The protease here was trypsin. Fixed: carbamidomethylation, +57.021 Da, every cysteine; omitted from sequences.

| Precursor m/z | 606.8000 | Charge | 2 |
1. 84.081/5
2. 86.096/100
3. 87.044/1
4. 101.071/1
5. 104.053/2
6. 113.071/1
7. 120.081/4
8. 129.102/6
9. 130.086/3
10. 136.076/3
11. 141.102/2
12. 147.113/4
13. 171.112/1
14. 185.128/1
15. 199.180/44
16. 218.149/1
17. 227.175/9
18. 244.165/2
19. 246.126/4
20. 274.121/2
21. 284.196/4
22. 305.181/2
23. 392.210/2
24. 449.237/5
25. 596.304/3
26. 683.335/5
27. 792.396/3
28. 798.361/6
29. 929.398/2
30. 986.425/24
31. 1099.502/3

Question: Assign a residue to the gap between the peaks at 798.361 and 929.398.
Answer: A residue mass of 131.040, that of methionine (M), matches the observed gap of 131.037.

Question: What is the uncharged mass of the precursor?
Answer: 1211.585 Da, where the mass equals 2 times (m/z − 1.00728).

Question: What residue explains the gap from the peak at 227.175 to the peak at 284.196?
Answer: The gap is 57.021, which matches glycine (G), residue mass 57.021.

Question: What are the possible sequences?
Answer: IIGMDSFGSSAK, probability 99%

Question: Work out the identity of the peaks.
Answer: imm. K-NH3 (84.081) | imm. L/I (86.096) | imm. M (104.053) | imm. F (120.081) | y1-H2O (129.102) | y1-NH3 (130.086) | y1 (147.113) | int IG (171.112) | a2 (199.180) | y2 (218.149) | b2 (227.175) | b3 (284.196) | y3 (305.181) | y4 (392.210) | y5 (449.237) | y6 (596.304) | y7 (683.335) | y8 (798.361) | y9 (929.398) | y10 (986.425) | y11 (1099.502)

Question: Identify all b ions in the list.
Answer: b2 and b3.

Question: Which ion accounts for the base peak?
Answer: Peak m/z 86.096 -> imm. L/I: the immonium ion of leucine or isoleucine.